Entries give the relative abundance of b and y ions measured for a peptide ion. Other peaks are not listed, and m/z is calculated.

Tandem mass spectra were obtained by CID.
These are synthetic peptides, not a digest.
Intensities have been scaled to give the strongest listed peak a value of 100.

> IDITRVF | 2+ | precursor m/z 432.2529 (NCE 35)
* [166.086 26] "y1"
* [229.118 47] "b2"
* [265.155 5] "y2"
* [318.197 9] "y5^2"
* [342.202 11] "b3"
* [349.713 10] "b6^2"
* [421.256 10] "y3"
* [443.250 3] "b4"
* [522.303 45] "y4"
* [599.351 6] "b5"
* [635.388 100] "y5"
* [698.420 50] "b6"
* [750.414 19] "y6"

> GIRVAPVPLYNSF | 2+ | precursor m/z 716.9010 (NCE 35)
* [253.118 2] "y2"
* [327.214 3] "b3"
* [367.161 3] "y3"
* [426.282 4] "b4"
* [497.319 16] "b5"
* [530.225 6] "y4"
* [533.824 5] "b10^2"
* [590.846 9] "b11^2"
* [631.848 2] "y11^2"
* [634.362 56] "b12^2"
* [643.309 1] "y5"
* [688.390 3] "y12^2"
* [693.441 100] "b7"
* [740.361 72] "y6"
* [790.493 2] "b8"
* [903.577 21] "b9"
* [936.483 14] "y8"
* [1007.520 5] "y9"
* [1066.641 15] "b10"
* [1106.588 2] "y10"
* [1180.684 5] "b11"

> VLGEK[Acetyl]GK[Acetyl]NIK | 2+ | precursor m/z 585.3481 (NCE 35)
* [213.160 14] "b2"
* [260.197 8] "y2"
* [270.181 5] "b3"
* [301.187 4] "y5^2"
* [313.679 5] "b6^2"
* [374.240 23] "y3"
* [386.240 9] "y6^2"
* [398.732 4] "b7^2"
* [399.224 11] "b4"
* [450.761 8] "y7^2"
* [455.753 5] "b8^2"
* [479.272 100] "y8^2"
* [512.295 5] "b9^2"
* [535.814 49] "y9^2"
* [544.345 8] "y4"
* [569.329 22] "b5"
* [601.367 50] "y5"
* [626.351 6] "b6"
* [771.472 38] "y6"
* [796.456 18] "b7"
* [900.515 10] "y7"
* [910.499 6] "b8"
* [957.536 90] "y8"
* [1023.583 37] "b9"